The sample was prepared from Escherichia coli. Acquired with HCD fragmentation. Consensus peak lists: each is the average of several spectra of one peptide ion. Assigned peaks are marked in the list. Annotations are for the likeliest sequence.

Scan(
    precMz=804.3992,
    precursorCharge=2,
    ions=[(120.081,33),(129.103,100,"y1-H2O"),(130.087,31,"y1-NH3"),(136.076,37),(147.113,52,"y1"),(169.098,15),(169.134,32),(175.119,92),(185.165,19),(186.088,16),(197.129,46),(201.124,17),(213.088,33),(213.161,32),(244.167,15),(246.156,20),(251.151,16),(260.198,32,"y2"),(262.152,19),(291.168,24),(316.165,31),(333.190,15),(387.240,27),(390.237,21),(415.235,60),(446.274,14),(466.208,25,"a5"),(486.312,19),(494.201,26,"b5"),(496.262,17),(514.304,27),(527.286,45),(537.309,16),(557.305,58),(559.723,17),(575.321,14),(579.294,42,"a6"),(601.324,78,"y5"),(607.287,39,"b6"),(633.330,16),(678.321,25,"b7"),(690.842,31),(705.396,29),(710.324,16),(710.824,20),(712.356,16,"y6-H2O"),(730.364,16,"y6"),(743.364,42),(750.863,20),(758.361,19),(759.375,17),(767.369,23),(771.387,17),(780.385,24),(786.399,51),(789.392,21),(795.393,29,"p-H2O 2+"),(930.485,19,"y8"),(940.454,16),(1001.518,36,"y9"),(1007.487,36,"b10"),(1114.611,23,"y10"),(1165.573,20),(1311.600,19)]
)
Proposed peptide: SGPDHLASIEPDELK, 0.99
Molecular formula: C69H110N18O26; Cleavages seen: 7 of 14